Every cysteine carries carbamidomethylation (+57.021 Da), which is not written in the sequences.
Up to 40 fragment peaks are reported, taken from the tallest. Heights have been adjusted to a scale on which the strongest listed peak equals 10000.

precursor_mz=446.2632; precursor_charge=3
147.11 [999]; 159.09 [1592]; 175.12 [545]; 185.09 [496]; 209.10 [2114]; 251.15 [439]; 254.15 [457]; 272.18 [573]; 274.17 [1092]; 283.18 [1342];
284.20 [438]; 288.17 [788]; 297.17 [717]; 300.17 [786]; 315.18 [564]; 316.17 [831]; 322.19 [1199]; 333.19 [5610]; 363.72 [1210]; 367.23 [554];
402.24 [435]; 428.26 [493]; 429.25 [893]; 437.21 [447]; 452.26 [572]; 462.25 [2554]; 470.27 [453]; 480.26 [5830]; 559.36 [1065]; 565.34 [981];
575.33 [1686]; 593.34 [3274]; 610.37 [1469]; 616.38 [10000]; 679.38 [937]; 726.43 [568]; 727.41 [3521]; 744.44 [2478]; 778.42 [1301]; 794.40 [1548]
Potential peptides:
1. AHLGTLQGLIWK [confident]
Formula: C63H101N17O15
Precursor mass error: +1.1 ppm
Explained intensity: 82%
Cleavages seen: 8 of 11
Species: Toxoplasma gondii
Observed mass: 1335.768 Da
Order not shown by the fragments: A1-H2, G4-T5
Fragment annotation: 147.11 y(1)+, 159.09 W immonium, 209.10 b(2)+, 251.15 internal HL, 272.18 internal IW-CO, 284.20 internal GLI, 288.17 b(6)-H2O++, 297.17 b(6)++, 300.17 internal IW, 315.18 y(2)-H2O+, 316.17 y(2)-NH3+, 322.19 b(3)+, 333.19 y(2)+, 429.25 y(3)-NH3+, 452.26 a(5)+, 462.25 b(5)-H2O+, 470.27 internal GLIW, 480.26 b(5)+, 559.36 y(4)+, 565.34 a(6)+, 575.33 b(6)-H2O+, 593.34 b(6)+, 616.38 y(5)+, 727.41 y(6)-NH3+, 744.44 y(6)+, 778.42 b(8)+

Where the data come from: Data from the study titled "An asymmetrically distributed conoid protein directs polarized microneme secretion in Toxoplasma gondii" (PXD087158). The biological source of the sample is Toxoplasma gondii ME49. Recorded for this sample: extract: streptavidin enrichment of biotinylated proteins, in-gel tryptic digest. Cleaved with trypsin.